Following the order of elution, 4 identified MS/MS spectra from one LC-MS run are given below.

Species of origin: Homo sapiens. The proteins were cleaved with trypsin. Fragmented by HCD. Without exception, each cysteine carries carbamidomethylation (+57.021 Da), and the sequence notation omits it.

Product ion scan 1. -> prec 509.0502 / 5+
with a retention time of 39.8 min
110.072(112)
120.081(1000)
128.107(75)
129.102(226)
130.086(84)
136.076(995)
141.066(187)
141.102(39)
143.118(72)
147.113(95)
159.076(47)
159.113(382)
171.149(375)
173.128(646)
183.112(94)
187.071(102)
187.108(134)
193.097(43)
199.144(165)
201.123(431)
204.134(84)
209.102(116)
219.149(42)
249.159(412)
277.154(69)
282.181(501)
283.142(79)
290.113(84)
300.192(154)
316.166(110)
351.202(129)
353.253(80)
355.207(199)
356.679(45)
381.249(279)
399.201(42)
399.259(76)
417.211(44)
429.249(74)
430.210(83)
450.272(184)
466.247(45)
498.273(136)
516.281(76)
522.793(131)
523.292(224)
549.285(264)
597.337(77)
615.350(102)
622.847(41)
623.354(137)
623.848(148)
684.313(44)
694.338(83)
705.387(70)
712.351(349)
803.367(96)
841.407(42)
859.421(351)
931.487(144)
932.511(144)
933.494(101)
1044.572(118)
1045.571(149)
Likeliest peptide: VVTVFSVADGYSENNVFYGHHAK selected as M+1
Confidence: 90%
Calculated monoisotopic mass: 2539.2132 Da
Backbone bonds with an ion: 8 of 22
Order taken from the database: F5-V16, G19-H20, H21-A22
Annotation: H immonium (110.072); F immonium (120.081); y1-H2O (129.102); y1-NH3 (130.086); Y immonium (136.076); y1 (147.113); internal-AD-CO (159.076); internal-SV-CO (159.113); a2 (171.149); internal-AD (187.071); internal-SV (187.108); b2 (199.144); y2-NH3 (201.123); internal-HA (209.102); b3-H2O (282.181); b3 (300.192); y3 (355.207); y6^2 (356.679); b4-H2O (381.249); b4 (399.259); y7^2 (430.210); y5 (549.285); b6-H2O (615.350); y6 (712.351); y7 (859.421)

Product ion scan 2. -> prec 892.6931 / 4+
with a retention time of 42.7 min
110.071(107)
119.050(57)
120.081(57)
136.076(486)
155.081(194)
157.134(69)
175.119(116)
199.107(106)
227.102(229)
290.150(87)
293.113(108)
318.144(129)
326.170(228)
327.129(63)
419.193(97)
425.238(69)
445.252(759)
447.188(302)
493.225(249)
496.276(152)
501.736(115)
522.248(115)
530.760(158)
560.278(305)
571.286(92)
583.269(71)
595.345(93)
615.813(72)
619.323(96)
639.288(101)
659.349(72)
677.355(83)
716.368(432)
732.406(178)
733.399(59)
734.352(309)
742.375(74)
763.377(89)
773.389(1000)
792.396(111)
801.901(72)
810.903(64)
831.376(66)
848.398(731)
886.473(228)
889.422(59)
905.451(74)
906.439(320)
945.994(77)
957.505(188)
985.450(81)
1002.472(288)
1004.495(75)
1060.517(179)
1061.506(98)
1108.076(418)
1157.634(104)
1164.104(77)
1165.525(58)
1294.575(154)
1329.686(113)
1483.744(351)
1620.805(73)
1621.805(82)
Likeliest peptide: [Acetyl]-KCFSIDNPGYEPEVVAVHPGGDTVAIGGVDGNVR
Confidence: 90%
Calculated monoisotopic mass: 3566.7100 Da
Error: +9.3 ppm
Backbone bonds with an ion: 13 of 33
Order taken from the database: K1-E11, P12-V17, P19-G20, G21-D22, T23-V24, G31-V33
Annotation: H immonium (110.071); F immonium (120.081); Y immonium (136.076); internal-PG (155.081); y1 (175.119); internal-EP-CO (199.107); internal-EP (227.102); internal-YE (293.113); internal-PGY (318.144); internal-PEV (326.170); internal-DNP (327.129); internal-PEVV (425.238); y4 (445.252); internal-PGYE (447.188); internal-PEVVA (496.276); y5 (560.278); internal-PEVVAV (595.345); y6 (659.349); y7 (716.368); y16^2 (742.375); y8 (773.389); y17-H2O^2 (801.901); y17^2 (810.903); y9 (886.473); y10 (957.505); y23^2 (1108.076); y12 (1157.634); y14 (1329.686); y16 (1483.744); y17 (1620.805); y17 iso1 (1621.805)

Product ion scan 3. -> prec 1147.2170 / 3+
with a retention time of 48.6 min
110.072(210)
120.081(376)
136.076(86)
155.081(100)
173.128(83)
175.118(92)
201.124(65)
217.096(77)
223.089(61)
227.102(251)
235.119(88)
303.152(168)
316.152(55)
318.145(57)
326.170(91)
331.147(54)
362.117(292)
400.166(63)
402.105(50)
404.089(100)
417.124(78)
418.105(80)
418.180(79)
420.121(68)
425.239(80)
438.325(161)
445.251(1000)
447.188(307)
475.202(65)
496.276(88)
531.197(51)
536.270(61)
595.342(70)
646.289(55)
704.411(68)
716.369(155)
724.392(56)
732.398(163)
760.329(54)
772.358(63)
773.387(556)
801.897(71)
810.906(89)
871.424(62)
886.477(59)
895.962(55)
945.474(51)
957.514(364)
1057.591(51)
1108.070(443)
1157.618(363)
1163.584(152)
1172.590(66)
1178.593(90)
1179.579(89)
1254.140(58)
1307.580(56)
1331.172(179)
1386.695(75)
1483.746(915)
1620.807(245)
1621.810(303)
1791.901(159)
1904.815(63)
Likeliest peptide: [Acetyl]-CFSIDNPGYEPEVVAVHPGGDTVAIGGVDGNVR
Confidence: 90%
Calculated monoisotopic mass: 3438.6150 Da
Error: +4.1 ppm
Backbone bonds with an ion: 15 of 32
Order taken from the database: C1-N6, P7-G8, P11-V14, A15-V16, G19-D21, T22-V23, G27-D29, G30-V32
Annotation: H immonium (110.072); F immonium (120.081); Y immonium (136.076); internal-PG (155.081); internal-SI-CO (173.128); y1 (175.118); internal-SI (201.124); internal-EP (227.102); internal-HP (235.119); internal-SID (316.152); internal-PGY (318.145); internal-PEV (326.170); internal-PEVV (425.239); y4 (445.251); internal-PGYE (447.188); internal-PEVVA (496.276); internal-PEVVAV (595.342); y7 (716.369); y8 (773.387); y17-H2O^2 (801.897); y17^2 (810.906); y9 (886.477); y19^2 (895.962); y10 (957.514); y23^2 (1108.070); y12 (1157.618); y24-H2O^2 (1163.584); y24^2 (1172.590); y25^2 (1254.140); y27^2 (1331.172); y15 (1386.695); y16 (1483.746); y17 (1620.807); y17 iso1 (1621.810)

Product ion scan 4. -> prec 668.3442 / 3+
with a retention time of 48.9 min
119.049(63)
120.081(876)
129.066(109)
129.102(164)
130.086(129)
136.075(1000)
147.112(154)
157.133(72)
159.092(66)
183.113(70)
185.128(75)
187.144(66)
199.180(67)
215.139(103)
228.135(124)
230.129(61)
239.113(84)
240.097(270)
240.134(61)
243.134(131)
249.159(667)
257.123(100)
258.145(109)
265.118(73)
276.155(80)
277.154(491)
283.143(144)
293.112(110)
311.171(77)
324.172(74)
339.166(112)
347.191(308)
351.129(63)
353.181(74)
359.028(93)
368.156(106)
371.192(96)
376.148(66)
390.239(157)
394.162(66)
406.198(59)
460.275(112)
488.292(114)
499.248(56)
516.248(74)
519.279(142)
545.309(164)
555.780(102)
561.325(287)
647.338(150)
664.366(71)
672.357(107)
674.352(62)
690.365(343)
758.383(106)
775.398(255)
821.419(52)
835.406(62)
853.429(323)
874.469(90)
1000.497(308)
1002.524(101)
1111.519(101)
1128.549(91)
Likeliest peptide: LYLEQQVQFYETIAEK selected as M+1
Confidence: 90%
Calculated monoisotopic mass: 2001.0095 Da
Backbone bonds with an ion: 14 of 15
Order taken from the database: L1-Y2
Annotation: F immonium (120.081); y1-H2O (129.102); y1-NH3 (130.086); Y immonium (136.075); y1 (147.112); internal-IA-CO (157.133); internal-IA (185.128); internal-TI-CO (187.144); internal-TI (215.139); internal-QV (228.135); internal-LE (243.134); a2 (249.159); internal-QQ (257.123); y2-H2O (258.145); internal-YE-CO (265.118); y2 (276.155); b2 (277.154); internal-YE (293.112); y3 (347.191); internal-LEQ-H2O (353.181); internal-LEQ (371.192); internal-YET-H2O (376.148); b3 (390.239); internal-YET (394.162); internal-YLE (406.198); y4 (460.275); internal-LEQQ (499.248); b4 (519.279); y9-H2O^2 (555.780); y5 (561.325); b5 (647.338); y6-H2O (672.357); y6 (690.365); b6 (775.398); y7 (853.429); b7 (874.469); y8 (1000.497); b8 (1002.524); y9-NH3 (1111.519); y9 (1128.549)